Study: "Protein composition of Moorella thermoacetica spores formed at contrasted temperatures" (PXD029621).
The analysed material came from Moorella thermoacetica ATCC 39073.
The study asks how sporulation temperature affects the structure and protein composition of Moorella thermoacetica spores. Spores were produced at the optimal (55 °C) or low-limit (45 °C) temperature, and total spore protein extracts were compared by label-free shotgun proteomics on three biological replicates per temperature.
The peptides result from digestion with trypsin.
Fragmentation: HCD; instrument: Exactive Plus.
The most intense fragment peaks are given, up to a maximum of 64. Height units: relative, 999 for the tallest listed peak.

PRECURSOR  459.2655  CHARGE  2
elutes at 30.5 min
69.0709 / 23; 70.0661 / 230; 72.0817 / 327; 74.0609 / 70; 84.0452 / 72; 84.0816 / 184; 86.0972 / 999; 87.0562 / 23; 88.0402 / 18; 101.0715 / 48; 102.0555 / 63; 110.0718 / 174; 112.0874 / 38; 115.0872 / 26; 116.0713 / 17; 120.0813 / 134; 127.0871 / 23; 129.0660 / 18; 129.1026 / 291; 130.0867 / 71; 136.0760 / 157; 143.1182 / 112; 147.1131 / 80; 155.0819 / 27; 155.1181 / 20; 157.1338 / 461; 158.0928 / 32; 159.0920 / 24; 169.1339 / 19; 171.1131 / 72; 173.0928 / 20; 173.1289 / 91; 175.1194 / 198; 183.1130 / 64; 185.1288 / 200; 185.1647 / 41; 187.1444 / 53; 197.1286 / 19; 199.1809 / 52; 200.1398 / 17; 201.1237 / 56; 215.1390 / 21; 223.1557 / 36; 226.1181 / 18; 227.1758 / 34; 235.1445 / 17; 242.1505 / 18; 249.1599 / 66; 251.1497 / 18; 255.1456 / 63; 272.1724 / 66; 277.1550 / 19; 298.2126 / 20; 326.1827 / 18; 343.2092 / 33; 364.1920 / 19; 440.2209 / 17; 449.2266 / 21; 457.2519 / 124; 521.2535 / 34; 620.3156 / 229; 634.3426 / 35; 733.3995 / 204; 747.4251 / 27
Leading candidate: AIIYNAPR, strong; VAILTASDK, very weak
Mods: none
Chemical formula: C42H68N12O11
Precursor mass error: +3.7 ppm
Matched intensity: 56%
Bonds covered: 6 of 7
Residues the ladder does not order: A1-I2
Assignments (first sequence): 175.1194 y1, 272.1724 y2, 343.2092 y3, 457.2519 y4, 620.3156 y5, 733.3995 y6, 185.1288 b2, 298.2126 b3, 158.0928 y1-NH3, 255.1456 y2-NH3, 326.1827 y3-NH3, 440.2209 y4-NH3, 157.1338 a2, 199.1809 internal-II-CO, 227.1758 internal-II, 249.1599 internal-IY-CO, 277.1550 internal-IY, 70.0661 Imm-P, 86.0972 Imm-L/I, 87.0562 Imm-N, 112.0874 Imm-R-NH3, 136.0760 Imm-Y